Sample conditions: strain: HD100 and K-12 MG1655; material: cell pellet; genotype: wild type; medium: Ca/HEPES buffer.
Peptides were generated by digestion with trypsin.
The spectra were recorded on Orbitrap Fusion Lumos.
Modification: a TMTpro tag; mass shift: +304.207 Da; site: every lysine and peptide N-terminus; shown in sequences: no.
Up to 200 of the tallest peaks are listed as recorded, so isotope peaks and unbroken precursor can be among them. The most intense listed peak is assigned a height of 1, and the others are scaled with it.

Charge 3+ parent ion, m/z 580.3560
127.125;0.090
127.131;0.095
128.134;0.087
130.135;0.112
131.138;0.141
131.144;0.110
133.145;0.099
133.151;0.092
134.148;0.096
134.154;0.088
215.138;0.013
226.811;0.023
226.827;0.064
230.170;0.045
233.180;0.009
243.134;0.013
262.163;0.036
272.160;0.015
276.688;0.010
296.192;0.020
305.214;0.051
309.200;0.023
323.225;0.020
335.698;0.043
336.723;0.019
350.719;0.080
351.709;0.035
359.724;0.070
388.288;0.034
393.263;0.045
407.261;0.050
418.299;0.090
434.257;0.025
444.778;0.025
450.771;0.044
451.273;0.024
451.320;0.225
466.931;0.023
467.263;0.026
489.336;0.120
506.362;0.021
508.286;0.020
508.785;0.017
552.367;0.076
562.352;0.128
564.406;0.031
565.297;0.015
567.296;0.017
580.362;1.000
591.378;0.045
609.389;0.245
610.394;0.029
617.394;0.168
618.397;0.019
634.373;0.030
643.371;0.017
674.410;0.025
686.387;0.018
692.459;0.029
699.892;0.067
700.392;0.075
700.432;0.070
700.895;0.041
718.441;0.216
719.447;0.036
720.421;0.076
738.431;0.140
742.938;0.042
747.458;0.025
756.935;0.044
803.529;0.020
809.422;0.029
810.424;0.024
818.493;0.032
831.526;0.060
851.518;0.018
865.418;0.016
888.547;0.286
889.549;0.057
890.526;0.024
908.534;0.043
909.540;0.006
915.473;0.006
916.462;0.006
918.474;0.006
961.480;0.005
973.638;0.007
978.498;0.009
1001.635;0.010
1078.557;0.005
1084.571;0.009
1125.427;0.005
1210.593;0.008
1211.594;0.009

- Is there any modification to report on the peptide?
  Modifications to report: none.

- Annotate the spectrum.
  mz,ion
451.32,y_1 +K
552.37,y_2 +T
276.69,y_2++
609.39,y_3 +G
738.43,y_4 +E
851.52,y_5 +I
908.53,y_6 +G
418.30,b_1 +L
489.34,b_2 +A
617.39,b_3 +Q
718.44,b_4 +T
831.53,b_5 +L
888.55,b_6 +G
1001.64,b_7 +I
591.38,y_3-H2O
296.19,y_3-H2O++
720.42,y_4-H2O
890.53,y_6-H2O
700.43,b_4-H2O
803.53,a_5
973.64,a_7
215.14,int(TL)
243.13,int(IE)
272.16,int(TLG)
305.21,cleaved tag
127.13,tag reporter
127.13,tag reporter
128.13,tag reporter
130.14,tag reporter
131.14,tag reporter
131.14,tag reporter
133.15,tag reporter
133.15,tag reporter
134.15,tag reporter
134.15,tag reporter
610.39,y_3 M+1
618.40,b_3 M+1
719.45,b_4 M+1
889.55,b_6 M+1
909.54,y_6 M+1

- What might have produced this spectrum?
  LAQTLGIEGTK
Estimated confidence: confident, 99%
Other possibilities: none

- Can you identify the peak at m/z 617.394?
  m/z 617.394, ion b_3, the first 3 residues (LAQ), charge 1+.

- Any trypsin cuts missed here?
  None present.

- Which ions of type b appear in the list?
  b1, b2, b3, b4, b5, b6 and b7.